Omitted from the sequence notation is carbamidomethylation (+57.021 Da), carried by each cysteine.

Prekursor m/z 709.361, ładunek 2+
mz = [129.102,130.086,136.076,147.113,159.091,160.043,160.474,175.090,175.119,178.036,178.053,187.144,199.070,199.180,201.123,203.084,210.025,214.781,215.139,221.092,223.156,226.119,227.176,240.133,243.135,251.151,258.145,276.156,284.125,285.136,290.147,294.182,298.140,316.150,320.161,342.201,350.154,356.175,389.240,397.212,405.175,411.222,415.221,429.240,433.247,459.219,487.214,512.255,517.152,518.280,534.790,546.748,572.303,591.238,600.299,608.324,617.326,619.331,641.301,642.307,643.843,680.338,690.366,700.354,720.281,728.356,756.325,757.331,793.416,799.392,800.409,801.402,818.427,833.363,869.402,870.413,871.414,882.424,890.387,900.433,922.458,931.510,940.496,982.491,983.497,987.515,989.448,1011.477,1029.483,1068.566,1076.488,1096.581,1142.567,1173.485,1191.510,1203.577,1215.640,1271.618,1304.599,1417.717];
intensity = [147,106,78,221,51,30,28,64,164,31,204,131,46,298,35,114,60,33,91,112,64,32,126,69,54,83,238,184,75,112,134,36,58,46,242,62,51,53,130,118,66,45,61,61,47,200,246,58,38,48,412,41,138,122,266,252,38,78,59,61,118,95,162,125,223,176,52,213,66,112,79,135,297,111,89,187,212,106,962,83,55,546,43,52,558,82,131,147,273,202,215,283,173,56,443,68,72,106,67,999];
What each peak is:
* 147.113 = y1 +K
* 276.156 = y2 +E
* 389.240 = y3 +I
* 518.280 = y4 +E
* 619.331 = y5 +T
* 690.366 = y6 +A
* 818.427 = y7 +Q
* 931.510 = y8 +L
* 1068.566 = y9 +H
* 534.790 = y9++
* 1215.640 = y10 +F
* 608.324 = y10++
* 643.843 = y11++ +A
* 203.084 = b2 +MA
* 350.154 = b3 +F
* 487.214 = b4 +H
* 600.299 = b5 +L
* 728.356 = b6 +Q
* 799.392 = b7 +A
* 900.433 = b8 +T
* 1029.483 = b9 +E
* 1142.567 = b10 +I
* 1271.618 = b11 +E
* 129.102 = y1-H2O
* 130.086 = y1-NH3
* 258.145 = y2-H2O
* 800.409 = y7-H2O
* 801.402 = y7-NH3
* 882.424 = b8-H2O
* 1011.477 = b9-H2O
* 175.090 = a2
* 459.219 = a4
* 572.303 = a5
* 700.354 = precursor-H2O++
* 1417.717 = precursor
* 356.175 = AFH internal
* 415.221 = ATEI internal
Sequence: MAFHLQATEIEK
Probability: 0.99
Modifications: none | Molecular formula: C63H100N16O19S | Calculated mass: 1416.7071 Da | Share of listed intensity explained: 48% | Cleavages seen: 11 of 11 | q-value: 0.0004 | Species: Mus musculus | Precursor neutral mass: 1416.707 Da | Termini: one end was not made by the enzyme

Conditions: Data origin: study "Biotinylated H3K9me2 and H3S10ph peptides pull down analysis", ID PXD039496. Sample organism: Mus musculus. Mouse spermatogonial stem cells were differentiated in vitro for 48 h by co-culture with testicular somatic cells, and lysates were used for pull-down with biotinylated histone H3 peptides. Unmodified H3, H3K9me2 and H3S10ph peptide baits (three replicates each) were compared to identify modification-specific binding proteins. The sample: strain: EGFP-SSC cell line; material: spermatogonial stem cell lysate; treatment: H3S10ph peptide bait; time: 48 h differentiation co-culture; extract: biotin-streptavidin peptide pull-down, on-bead digest. Digestion protease: trypsin. Acquisition was done on Orbitrap Fusion Lumos. Fragments with a clear isotope pattern were recalculated as singly charged ions.